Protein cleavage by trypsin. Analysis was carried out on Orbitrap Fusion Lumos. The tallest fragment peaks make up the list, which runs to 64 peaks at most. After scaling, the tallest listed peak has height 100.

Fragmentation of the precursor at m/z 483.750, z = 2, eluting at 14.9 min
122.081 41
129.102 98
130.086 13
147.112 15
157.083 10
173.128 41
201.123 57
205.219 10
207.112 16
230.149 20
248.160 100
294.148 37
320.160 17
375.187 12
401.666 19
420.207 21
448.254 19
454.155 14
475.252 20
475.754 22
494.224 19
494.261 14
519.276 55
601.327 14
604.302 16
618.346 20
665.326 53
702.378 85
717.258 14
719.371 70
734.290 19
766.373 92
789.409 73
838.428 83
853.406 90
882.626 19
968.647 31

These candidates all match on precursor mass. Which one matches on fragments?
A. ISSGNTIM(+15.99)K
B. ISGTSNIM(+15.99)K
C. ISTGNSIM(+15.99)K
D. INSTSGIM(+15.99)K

Option: C; peptide: ISTGNSIM(+15.99)K. How many b and y ions match? 5 for A, 5 for B, 7 for C and 3 for D.

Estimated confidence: 0.99
Peak annotations:
| m/z | ion |
|---|---|
| 129.102 | y1-H2O |
| 130.086 | y1-NH3 |
| 147.112 | y1 |
| 173.128 | a2 |
| 201.123 | b2 |
| 230.149 | y2-CH4SO |
| 294.148 | y2 |
| 494.261 | y4 |
| 601.327 | y6-CH4SO |
| 665.326 | y6 |
| 702.378 | y7-CH4SO |
| 766.373 | y7 |
| 789.409 | y8-CH4SO |
| 853.406 | y8 |
Further peaks fit a co-eluting peptide: KGYVVGDTK/2 at m/z 483.77, with y2 248.160, y4 420.207, b4 448.254, y5 519.276, y6 618.346, b7 719.371, y8 838.428